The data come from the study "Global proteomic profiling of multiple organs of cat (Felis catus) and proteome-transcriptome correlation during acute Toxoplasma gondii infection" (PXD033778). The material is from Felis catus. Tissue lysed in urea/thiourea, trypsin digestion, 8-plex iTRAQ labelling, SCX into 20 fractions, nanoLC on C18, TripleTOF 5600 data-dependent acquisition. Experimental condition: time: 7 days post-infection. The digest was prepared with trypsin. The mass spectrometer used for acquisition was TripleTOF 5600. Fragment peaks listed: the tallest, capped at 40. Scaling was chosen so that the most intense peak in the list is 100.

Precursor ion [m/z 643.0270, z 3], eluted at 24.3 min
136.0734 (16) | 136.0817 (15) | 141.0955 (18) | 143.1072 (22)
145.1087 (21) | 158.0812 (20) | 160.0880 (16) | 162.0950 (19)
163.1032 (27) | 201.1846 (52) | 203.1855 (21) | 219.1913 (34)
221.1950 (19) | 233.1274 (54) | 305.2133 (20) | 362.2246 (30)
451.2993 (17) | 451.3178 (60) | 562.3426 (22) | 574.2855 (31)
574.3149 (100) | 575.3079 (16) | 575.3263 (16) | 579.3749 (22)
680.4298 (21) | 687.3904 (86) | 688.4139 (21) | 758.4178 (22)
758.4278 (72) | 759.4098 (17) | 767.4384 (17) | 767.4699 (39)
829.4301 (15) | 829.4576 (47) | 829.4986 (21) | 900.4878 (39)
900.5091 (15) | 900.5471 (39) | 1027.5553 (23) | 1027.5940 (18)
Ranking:
* (+304.21)-GPDLAAAPYSTQK(+304.21) - very high, 99%
Mods: an iTRAQ 8-plex tag on the N-terminus and an iTRAQ 8-plex tag on K13 | Chemical formula: C72[13C]14H139N21[15N]2O26 | Monoisotopic mass: 1926.0672 Da | Mass error: -4.2 ppm | Explained intensity: 45% | Residues the ladder does not order: G1-D3, P8-Y9
Annotation: 451.3178 y1+, 579.3749 y2+, 680.4298 y3+, 767.4699 y4+, 1027.5553 y6+, 574.3149 b3+, 687.3904 b4+, 758.4278 b5+, 829.4576 b6+, 900.5091 b7+, 562.3426 y2-NH3+, 136.0734 imm Y, 305.2133 whole tag